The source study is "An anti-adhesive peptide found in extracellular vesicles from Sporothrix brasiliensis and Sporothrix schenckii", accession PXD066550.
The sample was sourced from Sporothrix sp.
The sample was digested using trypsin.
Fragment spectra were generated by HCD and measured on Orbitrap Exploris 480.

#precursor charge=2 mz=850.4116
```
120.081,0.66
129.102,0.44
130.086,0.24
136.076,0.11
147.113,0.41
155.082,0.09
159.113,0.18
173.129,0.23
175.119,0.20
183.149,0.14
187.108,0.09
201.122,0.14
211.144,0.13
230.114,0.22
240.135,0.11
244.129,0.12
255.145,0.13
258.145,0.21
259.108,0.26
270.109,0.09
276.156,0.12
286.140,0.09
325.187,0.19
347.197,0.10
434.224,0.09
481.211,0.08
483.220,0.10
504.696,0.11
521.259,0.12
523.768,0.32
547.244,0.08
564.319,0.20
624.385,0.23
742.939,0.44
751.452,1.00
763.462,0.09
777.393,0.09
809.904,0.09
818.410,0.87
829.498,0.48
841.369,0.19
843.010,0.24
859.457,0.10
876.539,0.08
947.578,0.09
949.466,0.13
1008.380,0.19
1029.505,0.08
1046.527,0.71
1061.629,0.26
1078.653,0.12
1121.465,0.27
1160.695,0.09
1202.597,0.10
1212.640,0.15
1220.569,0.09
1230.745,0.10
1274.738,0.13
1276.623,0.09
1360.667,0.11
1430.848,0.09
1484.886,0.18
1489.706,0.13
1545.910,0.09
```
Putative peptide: [+42.0106]-SFFGM[+15.9949]GRPQLSSAEK
Probability correct: 99%
Elemental formula: C74H114N20O24S
Calculated mass: 1698.8036 Da
Explained intensity: 34%
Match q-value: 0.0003
Protein match: Mitochondrial import inner membrane translocase subunit TIM10 (TIM10, A0ABP0DVS1)
Position in protein: 68-82
Measured neutral mass: 1698.809 Da
Stretches of unproven order: S1-F3, M5-R7, P8-L10
Peak labels:
y_1: 147.11
y_2: 276.16
y_3: 347.20
y_4: 434.22
y_5: 521.26
y_8: 859.46
y_12: 1276.62
b_4: 481.21
b_7: 841.37
y_1-H2O: 129.10
y_1-NH3: 130.09
y_2-H2O: 258.15
y_11-NH3: 1202.60
y_12-CH4SO: 1212.64
b_2-H2O: 259.11
b_13-CH4SO: 1360.67
b_14-CH4SO: 1489.71
prec-CH4SO²⁺: 818.41
immonium F: 120.08